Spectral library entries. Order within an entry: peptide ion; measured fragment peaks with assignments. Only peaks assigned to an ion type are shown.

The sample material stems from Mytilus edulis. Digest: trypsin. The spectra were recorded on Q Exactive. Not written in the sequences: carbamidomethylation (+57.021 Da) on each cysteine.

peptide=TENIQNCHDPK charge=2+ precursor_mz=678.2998
• 110.07|6 H immonium
• 129.10|33 y1-18
• 147.11|22 y1
• 200.14|10 int(NI-28)
• 203.10|35 a2
• 226.15|19 y2-18
• 228.13|5 int(NI)
• 231.10|43 b2
• 244.09|4 int(EN)
• 244.17|100 y2
• 253.09|9 int(HD)
• 345.14|38 b3
• 359.19|5 y3
• 413.12|6 int(CHD)
• 458.22|6 b4
• 527.16|21 int(NCHD)
• 656.27|6 y5
• 770.32|9 y6
• 881.35|9 y7-17
• 898.38|19 y7
• 1112.44|30 b9
Chance of being right: 90%

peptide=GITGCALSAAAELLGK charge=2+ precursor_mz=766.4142
• 129.10|41 y1-18
• 130.09|12 y1-17
• 133.04|33 C(cam) immonium
• 143.12|63 a2
• 147.11|19 y1
• 171.11|37 b2
• 201.09|12 int(AE)
• 201.12|16 int(LS)
• 204.13|37 y2
• 218.06|12 int(GC)
• 272.16|12 b3
• 289.10|17 int(GCA)
• 311.17|16 b4-18
• 317.22|29 y3
• 319.11|16 int(TGC)
• 385.21|12 int(AAEL)
• 390.14|13 int(TGCA)
• 430.30|27 y4
• 559.35|19 y5
• 560.25|13 b6
• 630.38|27 y6
• 701.42|32 y7
• 772.45|36 y8
• 859.49|100 y9
• 972.57|54 y10
• 1043.61|41 y11
• 1203.63|15 y12
• 1260.67|25 y13
Chance of being right: 99%

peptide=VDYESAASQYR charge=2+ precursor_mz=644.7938
• 101.07|18 Q immonium
• 136.08|100 Y immonium
• 175.12|21 y1
• 187.11|11 a2
• 215.10|18 b2
• 265.12|15 int(YE-28)
• 293.11|10 int(YE)
• 553.27|20 y4
• 624.31|32 y5
• 695.34|30 y6
• 782.38|82 y7
• 893.41|8 y8-18
• 911.42|35 y8
• 1074.48|23 y9
• 1189.50|15 y10
Chance of being right: 99%